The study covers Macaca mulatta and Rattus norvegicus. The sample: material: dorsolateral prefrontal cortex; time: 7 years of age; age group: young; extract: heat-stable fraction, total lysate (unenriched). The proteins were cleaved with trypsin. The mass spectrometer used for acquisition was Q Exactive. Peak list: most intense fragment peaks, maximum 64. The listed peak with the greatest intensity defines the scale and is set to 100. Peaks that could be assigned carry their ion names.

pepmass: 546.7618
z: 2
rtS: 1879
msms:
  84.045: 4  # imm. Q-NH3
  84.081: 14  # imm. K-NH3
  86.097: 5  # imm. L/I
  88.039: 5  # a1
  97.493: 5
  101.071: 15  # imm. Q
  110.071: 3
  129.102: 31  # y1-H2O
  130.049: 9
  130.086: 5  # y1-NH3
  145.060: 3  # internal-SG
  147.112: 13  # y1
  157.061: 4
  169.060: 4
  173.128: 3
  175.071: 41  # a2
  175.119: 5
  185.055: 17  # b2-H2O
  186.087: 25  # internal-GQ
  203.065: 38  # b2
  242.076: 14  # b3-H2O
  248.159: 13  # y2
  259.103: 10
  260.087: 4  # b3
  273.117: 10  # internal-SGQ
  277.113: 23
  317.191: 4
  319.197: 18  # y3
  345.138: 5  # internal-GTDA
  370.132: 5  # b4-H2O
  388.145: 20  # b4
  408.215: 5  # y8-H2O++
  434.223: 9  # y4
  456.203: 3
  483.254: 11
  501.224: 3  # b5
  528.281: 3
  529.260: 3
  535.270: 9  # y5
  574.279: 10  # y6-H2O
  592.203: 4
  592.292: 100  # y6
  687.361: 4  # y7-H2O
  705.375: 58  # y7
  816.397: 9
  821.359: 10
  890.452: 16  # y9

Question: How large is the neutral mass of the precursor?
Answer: It comes to 1091.509 Da, via (m/z − 1.00728) × 2.

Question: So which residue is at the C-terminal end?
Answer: K = lysine.

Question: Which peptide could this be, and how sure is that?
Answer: DSGQLGTDATK
Posterior probability: 0.99

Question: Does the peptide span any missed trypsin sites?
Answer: None were missed.

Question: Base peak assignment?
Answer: The peak at m/z 592.292 is the ion y6, which here means the last 6 residues (GTDATK), charge 1+.

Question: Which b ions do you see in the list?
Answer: b2, b3, b4 and b5.

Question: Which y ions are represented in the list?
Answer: y1, y2, y3, y4, y5, y6, y7 and y9.